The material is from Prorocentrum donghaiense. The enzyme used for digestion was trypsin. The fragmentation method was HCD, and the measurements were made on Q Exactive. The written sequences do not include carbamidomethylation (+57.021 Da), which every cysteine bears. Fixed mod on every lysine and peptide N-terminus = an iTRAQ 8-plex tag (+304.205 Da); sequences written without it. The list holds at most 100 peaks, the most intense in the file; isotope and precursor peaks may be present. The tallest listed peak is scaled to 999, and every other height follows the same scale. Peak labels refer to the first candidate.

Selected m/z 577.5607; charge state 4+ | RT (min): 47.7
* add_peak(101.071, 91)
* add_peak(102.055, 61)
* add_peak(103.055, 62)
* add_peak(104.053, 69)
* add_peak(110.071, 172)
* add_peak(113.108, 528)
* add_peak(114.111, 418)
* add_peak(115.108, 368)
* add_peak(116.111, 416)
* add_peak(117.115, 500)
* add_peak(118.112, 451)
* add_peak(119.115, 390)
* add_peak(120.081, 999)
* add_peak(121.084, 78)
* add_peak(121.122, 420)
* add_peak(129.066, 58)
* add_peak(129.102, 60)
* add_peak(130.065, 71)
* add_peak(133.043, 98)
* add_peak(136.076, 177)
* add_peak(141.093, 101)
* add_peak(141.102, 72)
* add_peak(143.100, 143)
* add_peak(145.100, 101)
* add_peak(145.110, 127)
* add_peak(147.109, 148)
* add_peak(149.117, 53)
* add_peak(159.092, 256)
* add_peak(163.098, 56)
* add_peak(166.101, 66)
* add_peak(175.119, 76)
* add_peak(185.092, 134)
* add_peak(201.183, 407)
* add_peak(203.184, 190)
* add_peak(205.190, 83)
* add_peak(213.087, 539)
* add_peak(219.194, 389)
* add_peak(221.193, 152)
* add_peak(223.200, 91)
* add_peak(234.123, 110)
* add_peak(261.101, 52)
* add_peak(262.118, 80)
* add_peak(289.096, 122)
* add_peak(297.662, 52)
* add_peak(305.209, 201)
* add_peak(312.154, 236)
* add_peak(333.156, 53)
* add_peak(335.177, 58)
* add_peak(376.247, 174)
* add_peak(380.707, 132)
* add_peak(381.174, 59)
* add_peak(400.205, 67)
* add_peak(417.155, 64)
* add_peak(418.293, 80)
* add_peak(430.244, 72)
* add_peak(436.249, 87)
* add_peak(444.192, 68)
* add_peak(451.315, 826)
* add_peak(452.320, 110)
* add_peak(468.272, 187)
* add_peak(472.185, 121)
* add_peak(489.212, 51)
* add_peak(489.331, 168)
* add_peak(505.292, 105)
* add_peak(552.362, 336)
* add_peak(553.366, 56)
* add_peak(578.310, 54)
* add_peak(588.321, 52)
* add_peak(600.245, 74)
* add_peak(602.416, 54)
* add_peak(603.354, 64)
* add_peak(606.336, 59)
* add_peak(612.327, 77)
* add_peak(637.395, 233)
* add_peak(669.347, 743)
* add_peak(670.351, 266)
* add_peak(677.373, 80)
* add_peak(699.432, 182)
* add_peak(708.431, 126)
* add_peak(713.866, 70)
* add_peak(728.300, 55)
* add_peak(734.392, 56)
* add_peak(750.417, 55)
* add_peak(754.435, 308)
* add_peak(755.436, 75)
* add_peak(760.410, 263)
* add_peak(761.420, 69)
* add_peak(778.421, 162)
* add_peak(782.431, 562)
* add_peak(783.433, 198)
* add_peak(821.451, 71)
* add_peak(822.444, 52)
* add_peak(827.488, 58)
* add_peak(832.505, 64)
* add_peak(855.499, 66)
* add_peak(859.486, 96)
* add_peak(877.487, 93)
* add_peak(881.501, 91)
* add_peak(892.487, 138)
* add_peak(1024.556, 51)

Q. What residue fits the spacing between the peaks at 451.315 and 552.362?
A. Delta = 101.047; match: threonine (T) (residue mass 101.048).

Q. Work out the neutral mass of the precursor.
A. Neutral mass: 2306.214 Da; formula: (m/z − 1.00728) × 4.

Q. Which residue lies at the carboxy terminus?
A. That is lysine (K).

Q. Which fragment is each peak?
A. 451.315 y(1)+, 552.362 y(2)+, 699.432 y(3)+, 827.488 y(4)+, 713.866 y(9)++, 468.272 b(1)+, 612.327 b(3)+, 669.347 b(4)+, 782.431 b(5)+, 881.501 b(6)+, 754.435 a(5)+, 312.154 VPD internal, 417.155 CQQ internal, 472.185 PDVC internal, 600.245 PDVCQ internal, 728.300 PDVCQQ internal, 101.071 immonium Q, 133.043 immonium C(cam), 136.076 immonium Y, 305.209 intact tag, 113.108 reporter ion, 114.111 reporter ion, 115.108 reporter ion, 116.111 reporter ion, 117.115 reporter ion, 118.112 reporter ion, 119.115 reporter ion, 121.122 reporter ion, 452.320 y(1)+ isotope, 553.366 y(2)+ isotope, 670.351 b(4)+ isotope, 755.436 a(5)+ isotope, 783.433 b(5)+ isotope

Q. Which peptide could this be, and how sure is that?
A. YSGGLVPDVCQQFTK - very high, 99%

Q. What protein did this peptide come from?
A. fructose-bisphosphatase (PCOR1329_LOCUS69650, A0ABN9WTR9, Prorocentrum cordatum), residues 480 to 494; number of other genes with the same peptide: 1.

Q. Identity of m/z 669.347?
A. Peak m/z 669.347 -> b(4)+: the first 4 residues (YSGG), charge 1+.

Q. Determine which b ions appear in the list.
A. b1, b3, b4, b5 and b6.